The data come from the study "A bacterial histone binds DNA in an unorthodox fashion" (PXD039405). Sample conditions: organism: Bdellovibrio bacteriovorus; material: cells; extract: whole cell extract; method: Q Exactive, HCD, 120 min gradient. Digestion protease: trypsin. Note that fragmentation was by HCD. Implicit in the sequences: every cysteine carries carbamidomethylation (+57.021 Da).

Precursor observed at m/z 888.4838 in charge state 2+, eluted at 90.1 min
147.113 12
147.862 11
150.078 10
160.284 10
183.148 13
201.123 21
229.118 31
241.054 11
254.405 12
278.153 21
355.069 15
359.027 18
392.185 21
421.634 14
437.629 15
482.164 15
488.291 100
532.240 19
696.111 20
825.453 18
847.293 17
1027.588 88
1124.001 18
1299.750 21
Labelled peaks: 147.113 y1 +K | 278.153 y2 +M | 488.291 y4 +PI | 1027.588 y9 | 229.118 b2 +EV | 392.185 b3 +Y | 532.240 b5-H2O | 201.123 a2
Plausible peptides:
#1 EVYSAAKPTVLEPIMK (90%)
Elemental formula: C81H134N18O24S; Monoisotopic mass: 1774.9539 Da; Explained intensity: 57%; Bond coverage: 6 of 15